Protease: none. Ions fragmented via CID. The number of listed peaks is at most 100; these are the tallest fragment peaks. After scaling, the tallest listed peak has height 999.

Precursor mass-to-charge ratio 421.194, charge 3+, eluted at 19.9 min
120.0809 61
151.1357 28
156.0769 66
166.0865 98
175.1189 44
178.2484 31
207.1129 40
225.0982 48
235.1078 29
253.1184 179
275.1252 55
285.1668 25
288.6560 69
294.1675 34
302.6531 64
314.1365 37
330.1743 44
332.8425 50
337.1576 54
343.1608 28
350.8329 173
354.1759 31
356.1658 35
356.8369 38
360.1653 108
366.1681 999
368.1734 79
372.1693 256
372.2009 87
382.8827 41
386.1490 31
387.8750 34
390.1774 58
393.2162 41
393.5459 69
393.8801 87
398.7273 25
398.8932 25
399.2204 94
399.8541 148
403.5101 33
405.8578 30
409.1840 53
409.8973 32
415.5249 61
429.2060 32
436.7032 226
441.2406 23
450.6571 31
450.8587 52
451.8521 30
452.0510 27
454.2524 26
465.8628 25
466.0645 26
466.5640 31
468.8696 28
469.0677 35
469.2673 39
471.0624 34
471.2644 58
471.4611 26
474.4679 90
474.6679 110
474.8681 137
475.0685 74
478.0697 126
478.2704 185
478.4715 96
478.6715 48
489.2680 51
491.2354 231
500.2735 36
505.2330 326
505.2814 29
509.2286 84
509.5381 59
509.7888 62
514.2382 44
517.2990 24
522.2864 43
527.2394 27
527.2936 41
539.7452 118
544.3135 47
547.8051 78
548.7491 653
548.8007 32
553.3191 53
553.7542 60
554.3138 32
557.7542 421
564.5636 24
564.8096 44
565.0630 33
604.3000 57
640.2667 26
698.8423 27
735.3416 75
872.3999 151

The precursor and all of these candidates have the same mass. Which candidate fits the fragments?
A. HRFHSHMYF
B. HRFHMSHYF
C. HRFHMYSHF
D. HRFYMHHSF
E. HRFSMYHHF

Result: D, HRFYMHHSF. Matching b and y ions: 4 for A, 4 for B, 7 for C, 14 for D and 4 for E.

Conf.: 0.99
Peak identities: {"166.0865": "y1 +F", "253.1184": "y2 +S", "390.1774": "y3 +H", "527.2394": "y4 +H", "294.1675": "b2 +HR", "441.2406": "b3 +F", "604.3000": "b4 +Y", "302.6531": "b4^2", "735.3416": "b5 +M", "368.1734": "b5^2", "872.3999": "b6 +H", "436.7032": "b6^2", "505.2330": "b7^2 +H", "548.7491": "b8^2 +S", "235.1078": "y2-H2O", "372.1693": "y3-H2O", "509.2286": "y4-H2O", "640.2667": "y5-H2O", "553.7542": "y8-H2O^2", "539.7452": "b8-H2O^2", "120.0809": "imm F"}